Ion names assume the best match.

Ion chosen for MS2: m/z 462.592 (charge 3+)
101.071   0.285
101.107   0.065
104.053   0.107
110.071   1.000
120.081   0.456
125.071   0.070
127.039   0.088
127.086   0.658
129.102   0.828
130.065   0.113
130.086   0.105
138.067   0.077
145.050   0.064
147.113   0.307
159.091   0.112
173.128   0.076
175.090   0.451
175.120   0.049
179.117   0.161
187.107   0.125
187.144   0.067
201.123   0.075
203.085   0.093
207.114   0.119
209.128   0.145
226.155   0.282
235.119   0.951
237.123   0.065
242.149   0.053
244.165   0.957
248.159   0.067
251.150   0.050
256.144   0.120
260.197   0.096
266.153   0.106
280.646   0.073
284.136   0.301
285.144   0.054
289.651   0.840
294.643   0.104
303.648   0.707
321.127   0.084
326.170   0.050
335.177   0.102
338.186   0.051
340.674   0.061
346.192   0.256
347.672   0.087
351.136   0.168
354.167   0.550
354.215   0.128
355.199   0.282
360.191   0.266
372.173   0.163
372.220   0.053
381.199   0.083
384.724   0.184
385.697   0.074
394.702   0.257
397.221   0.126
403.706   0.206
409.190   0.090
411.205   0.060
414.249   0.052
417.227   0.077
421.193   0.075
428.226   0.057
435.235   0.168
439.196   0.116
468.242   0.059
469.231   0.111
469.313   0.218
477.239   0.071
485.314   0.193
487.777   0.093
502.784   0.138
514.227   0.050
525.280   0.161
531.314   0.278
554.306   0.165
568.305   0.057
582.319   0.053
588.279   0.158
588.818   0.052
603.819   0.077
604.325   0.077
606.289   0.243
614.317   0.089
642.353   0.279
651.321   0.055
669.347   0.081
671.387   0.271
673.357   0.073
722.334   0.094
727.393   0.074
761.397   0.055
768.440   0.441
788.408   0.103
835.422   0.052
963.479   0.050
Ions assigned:
| m/z | ion |
|---|---|
| 129.102 | y1-H2O |
| 175.090 | a2 |
| 147.113 | y1 |
| 101.071 | imm(Q) |
| 355.199 | b6-H2O 2+ |
| 642.353 | y5-NH3 |
| 531.314 | y4 |
| 159.091 | imm(W) |
| 104.053 | imm(M) |
| 130.086 | y1-NH3 |
| 203.085 | b2 |
| 614.317 | b5 |
| 417.227 | y3-NH3 |
| 727.393 | b6 |
| 248.159 | y2 |
| 101.107 | imm(K) |
| 411.205 | b4-NH3 |
| 468.242 | b8-NH3 2+ |
| 428.226 | b4 |
Suggested sequence: AMKPWIQPK(cm)TK (prob. 0.40); or none of these (prob. 0.60)
Measured neutral mass: 1384.754 Da

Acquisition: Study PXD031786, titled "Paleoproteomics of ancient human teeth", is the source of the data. The material is from Homo sapiens. Metaproteomes of ancient human teeth from historic sites were characterised by shotgun proteomics to identify human and microbial proteins and their origins. Several teeth were each analysed as multiple sub-samples, using an iterative database search strategy. The sample: material: ancient tooth. The digestion used trypsin. MS instrument: Orbitrap Exploris 480.